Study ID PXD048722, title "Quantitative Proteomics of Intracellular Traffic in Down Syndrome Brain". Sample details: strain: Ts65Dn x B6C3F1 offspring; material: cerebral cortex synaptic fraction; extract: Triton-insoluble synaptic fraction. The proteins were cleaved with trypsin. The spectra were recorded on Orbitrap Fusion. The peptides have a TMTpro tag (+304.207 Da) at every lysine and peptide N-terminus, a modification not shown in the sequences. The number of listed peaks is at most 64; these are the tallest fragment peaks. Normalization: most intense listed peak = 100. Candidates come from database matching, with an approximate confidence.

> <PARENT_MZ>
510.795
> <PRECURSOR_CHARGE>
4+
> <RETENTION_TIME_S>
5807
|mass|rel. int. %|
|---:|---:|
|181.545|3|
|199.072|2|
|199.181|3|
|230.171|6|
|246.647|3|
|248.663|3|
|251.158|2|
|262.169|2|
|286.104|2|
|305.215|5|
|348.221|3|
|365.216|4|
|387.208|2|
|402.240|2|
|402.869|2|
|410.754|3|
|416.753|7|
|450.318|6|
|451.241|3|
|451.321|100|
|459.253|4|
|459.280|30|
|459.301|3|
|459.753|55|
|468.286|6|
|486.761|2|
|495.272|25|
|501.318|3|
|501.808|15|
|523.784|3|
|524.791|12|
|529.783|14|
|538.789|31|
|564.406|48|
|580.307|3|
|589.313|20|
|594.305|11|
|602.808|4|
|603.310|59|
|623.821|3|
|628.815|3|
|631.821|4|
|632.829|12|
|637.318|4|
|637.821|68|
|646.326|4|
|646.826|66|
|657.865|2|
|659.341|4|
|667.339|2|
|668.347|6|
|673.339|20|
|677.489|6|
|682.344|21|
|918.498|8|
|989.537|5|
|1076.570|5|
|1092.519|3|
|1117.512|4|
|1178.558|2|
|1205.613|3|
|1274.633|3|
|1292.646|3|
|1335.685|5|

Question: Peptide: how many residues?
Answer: Length: 14 residues.

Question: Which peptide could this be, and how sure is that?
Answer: RDVAGDASESALLK
Confidence: confident, 99%

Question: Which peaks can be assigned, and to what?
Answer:
intact tag	305.215
b4-NH3^2+	365.216
b5^2+	402.240
b6-NH3^2+	451.241
y1	451.321
b6^2+	459.753
b7-NH3^2+	486.761
b7^2+	495.272
b8-H2O^2+	529.783
b8^2+	538.789
y2	564.406
b9-H2O^2+	594.305
b9^2+	603.310
b10-H2O^2+	637.821
b10^2+	646.826
b11-H2O^2+	673.339
y3	677.489
b11^2+	682.344
b6	918.498
b7	989.537
b8	1076.570
b9	1205.613
b10-H2O	1274.633
b10	1292.646

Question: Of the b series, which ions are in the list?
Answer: b5, b6, b7, b8, b9, b10 and b11.

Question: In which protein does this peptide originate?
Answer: Sodium/potassium-transporting ATPase subunit alpha-3 (Atp1a3, Q6PIC6), residues 435 to 448.

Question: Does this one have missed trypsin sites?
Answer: It contains 1, located after R1.